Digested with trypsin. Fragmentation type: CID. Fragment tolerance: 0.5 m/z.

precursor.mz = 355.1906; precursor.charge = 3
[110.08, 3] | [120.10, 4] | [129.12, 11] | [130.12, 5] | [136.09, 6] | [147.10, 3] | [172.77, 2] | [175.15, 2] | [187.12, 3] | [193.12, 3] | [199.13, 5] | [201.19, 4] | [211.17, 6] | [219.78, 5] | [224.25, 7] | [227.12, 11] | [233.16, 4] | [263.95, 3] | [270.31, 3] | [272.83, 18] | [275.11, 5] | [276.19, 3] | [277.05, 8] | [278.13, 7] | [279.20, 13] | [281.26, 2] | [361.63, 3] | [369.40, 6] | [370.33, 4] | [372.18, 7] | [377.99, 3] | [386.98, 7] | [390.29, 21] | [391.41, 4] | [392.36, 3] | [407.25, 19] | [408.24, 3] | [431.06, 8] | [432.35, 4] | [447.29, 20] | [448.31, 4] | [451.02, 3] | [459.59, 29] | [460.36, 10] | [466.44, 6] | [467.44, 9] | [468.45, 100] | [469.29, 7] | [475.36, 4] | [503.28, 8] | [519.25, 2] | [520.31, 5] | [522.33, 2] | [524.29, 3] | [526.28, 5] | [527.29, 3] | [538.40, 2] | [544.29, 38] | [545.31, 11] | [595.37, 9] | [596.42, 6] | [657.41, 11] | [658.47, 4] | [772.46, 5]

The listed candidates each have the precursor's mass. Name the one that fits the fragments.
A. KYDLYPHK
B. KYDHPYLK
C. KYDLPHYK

Final answer: C, KYDLPHYK. How many b and y ions does each candidate match? 11 for A, 11 for B and 13 for C.

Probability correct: 0.99
Fragment ions: Imm-H 110.08, y1-H2O 129.12, Imm-Y 136.09, y1 147.10, y4 2+ 272.83, b3-NH3 390.29, b3-NH3 isotope 391.41, b3 407.25, b3 isotope 408.24, y3 447.29, y3 isotope 448.31, b7 2+ or y7-H2O 2+ 459.59, y7 2+ 468.45, b4-NH3 503.28, b4 520.31, y4 544.29, y4 isotope 545.31, y5 657.41, y5 isotope 658.47, y6 772.46